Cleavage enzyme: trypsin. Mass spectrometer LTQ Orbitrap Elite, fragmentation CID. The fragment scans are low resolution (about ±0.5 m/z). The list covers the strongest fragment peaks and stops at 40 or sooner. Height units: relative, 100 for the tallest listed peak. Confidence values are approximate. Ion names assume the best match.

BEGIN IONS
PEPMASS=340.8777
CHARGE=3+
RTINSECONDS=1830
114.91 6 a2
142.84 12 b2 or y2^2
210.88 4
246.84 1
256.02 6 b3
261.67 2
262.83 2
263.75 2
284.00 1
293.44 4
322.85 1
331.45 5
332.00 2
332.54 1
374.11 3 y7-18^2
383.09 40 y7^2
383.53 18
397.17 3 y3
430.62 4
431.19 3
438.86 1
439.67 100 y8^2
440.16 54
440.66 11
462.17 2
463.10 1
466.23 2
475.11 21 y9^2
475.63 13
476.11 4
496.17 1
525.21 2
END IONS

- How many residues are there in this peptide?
  The peptide is 10 residues long.

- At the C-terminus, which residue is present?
  Lysine (K).

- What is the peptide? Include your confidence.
  AALPTAVIHK (prob. 99%)

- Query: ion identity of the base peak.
  m/z 439.67, ion y8^2, the last 8 residues (LPTAVIHK), charge 2+.

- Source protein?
  ATP-dependent Clp protease ATP-binding subunit ClpA (BMW22_10090, A0A1L3Z8G3, Rhizobium leguminosarum), residues 669 to 678; the same sequence is also encoded elsewhere (other genes: 7).